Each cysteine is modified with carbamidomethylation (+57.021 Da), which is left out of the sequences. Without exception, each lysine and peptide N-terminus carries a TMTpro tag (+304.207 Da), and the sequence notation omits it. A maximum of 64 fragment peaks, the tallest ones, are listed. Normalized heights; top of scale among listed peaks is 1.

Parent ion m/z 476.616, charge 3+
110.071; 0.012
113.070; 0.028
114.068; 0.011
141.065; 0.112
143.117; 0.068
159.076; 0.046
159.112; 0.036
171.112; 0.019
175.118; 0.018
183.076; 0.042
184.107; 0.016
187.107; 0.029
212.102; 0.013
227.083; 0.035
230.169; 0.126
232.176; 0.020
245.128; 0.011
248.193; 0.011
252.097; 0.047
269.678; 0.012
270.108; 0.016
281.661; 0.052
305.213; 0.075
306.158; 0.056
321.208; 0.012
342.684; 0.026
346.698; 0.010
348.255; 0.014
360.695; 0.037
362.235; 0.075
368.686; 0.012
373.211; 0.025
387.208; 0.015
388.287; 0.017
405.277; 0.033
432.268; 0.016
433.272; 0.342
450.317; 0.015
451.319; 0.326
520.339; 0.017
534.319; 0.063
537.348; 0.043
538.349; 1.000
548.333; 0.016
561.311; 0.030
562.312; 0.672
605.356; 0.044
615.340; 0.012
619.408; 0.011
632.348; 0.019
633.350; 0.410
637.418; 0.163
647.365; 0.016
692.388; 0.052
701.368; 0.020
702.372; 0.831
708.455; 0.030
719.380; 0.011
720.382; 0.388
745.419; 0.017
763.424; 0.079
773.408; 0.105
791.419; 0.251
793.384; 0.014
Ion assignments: 141.065 -> internal-AS-H2O | 143.117 -> internal-AV-CO | 159.076 -> internal-AS | 159.112 -> internal-VS-CO | 171.112 -> internal-AV | 187.107 -> internal-VS | 269.678 -> y2^2 | 305.213 -> tag ion | 362.235 -> b1 | 405.277 -> a2 | 433.272 -> b2 | 451.319 -> y1 | 520.339 -> y2-H2O | 534.319 -> a3 | 538.349 -> y2 | 562.312 -> b3 | 605.356 -> a4 | 615.340 -> b4-H2O | 619.408 -> y3-H2O | 633.350 -> b4 | 637.418 -> y3 | 692.388 -> a5 | 702.372 -> b5-H2O | 708.455 -> y4 | 720.382 -> b5 | 763.424 -> a6 | 773.408 -> b6-H2O | 791.419 -> b6
Proposed peptides:
- GAEASAVSK - 99%
Modifications: only the fixed ones
Elemental formula: C49[13C]14H108N12[15N]4O20
Monoisotopic mass: 1426.8277 Da
Taxon: Rattus norvegicus

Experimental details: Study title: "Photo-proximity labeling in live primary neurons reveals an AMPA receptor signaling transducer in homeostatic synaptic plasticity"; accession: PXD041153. Material from Rattus norvegicus was analysed. The proteins underwent trypsin digestion. Which instrument? Orbitrap Exploris 480. The peak lists were processed by MaxQuant, which moves fragments of known charge to their 1+ m/z.